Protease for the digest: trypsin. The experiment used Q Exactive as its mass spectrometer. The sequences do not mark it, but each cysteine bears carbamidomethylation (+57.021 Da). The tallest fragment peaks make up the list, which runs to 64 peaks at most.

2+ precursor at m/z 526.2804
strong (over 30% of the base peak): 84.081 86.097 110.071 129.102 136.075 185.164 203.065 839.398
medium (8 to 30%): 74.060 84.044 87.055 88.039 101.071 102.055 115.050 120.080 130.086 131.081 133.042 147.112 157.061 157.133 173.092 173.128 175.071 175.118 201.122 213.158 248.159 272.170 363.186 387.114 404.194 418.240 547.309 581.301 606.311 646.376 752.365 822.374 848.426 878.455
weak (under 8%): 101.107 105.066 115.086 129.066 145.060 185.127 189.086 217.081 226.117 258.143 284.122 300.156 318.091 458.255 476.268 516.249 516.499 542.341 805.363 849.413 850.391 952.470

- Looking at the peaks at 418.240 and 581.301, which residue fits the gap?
  Subtraction gives 163.061, which matches the residue mass of tyrosine (Y) (163.063).

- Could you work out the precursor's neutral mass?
  Evaluating 2 × (m/z − 1.00728) gives 1050.546 Da.

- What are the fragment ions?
  175.118: y1 +R
418.240: y4 +GSV
581.301: y5 +Y
752.365: y7 +GN
839.398: y8 +S
952.470: y9 +L
213.158: b2 +VL
822.374: y8-17
185.164: a2
258.143: LSG internal
86.097: immonium L/I
87.055: immonium N
136.075: immonium Y

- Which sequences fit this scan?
  VLSGNYGSVR (confidence 99%)
Probably co-isolated: SDDSVALDTK (2+), giving y1 147.112, b2 203.065, y2 248.159, b3 318.091, y3 363.186, y4 476.268, y5 547.309, y6 646.376, y8 848.426